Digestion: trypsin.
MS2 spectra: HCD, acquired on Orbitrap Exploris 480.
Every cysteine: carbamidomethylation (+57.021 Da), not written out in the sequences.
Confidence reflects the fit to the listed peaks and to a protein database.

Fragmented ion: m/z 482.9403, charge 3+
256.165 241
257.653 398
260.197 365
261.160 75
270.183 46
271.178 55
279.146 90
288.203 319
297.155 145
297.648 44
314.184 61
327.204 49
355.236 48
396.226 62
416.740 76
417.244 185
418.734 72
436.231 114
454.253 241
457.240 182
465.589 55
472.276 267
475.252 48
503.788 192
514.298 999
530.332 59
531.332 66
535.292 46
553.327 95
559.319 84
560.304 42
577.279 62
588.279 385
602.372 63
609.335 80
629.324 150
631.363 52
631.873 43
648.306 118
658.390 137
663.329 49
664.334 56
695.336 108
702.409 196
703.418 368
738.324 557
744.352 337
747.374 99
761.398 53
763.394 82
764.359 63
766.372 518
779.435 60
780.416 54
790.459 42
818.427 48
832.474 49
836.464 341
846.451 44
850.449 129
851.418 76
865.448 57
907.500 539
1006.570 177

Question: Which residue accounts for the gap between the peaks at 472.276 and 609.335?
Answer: The gap is 137.059, which matches histidine (H), residue mass 137.059.

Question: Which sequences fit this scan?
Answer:
* GQGVVVAGGLHPDLK | 99%

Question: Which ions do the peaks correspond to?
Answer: 256.165 int. GVV, 260.197 y2, 270.183 int. VVA, 327.204 int. VVAG, 355.236 int. GVVV, 418.734 y8++, 454.253 y9++, 472.276 y4, 503.788 y10++, 553.327 y11++, 609.335 y5, 631.363 y13++, 779.435 y7, 836.464 y8, 907.500 y9, 1006.570 y10

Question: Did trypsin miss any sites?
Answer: Missed cleavages: none.

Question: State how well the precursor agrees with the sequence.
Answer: The error is 0.0 ppm, given a calculated m/z of 482.9403.

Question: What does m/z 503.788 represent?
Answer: m/z 503.788 is identified as y10++, representing the last 10 residues (VAGGLHPDLK), charge 2+.